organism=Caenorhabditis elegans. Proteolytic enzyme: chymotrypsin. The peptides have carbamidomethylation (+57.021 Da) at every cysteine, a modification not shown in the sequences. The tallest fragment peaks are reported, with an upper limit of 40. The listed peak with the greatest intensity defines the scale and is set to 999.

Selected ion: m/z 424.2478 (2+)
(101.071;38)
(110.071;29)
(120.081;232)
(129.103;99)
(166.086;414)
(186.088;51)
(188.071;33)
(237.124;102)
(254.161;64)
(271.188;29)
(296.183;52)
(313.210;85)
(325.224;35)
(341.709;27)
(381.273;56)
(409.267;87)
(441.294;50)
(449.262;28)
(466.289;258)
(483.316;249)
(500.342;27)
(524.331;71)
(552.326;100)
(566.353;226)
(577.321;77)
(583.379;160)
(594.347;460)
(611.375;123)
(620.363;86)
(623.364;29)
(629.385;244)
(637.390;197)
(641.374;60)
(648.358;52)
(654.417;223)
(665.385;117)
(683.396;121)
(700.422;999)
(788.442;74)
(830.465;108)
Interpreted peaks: Q immonium 101.071, F immonium 120.081, y1 166.086, y2 237.124, b2-NH3 296.183, b2 313.210, b6^2 341.709, b3-NH3 409.267, b4-NH3 466.289, b4 483.316, a5 583.379, b5-NH3 594.347, b5 611.375, b6-NH3 665.385
Peptide: RRIGQAF
Reliability: 98%
Mods: none; Explained intensity: 43%; Cleavages seen: 4 of 6; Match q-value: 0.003; Protein match: Large ribosomal subunit protein eL6 (rpl-6, P47991); Residues: 115-121; Organism: Caenorhabditis elegans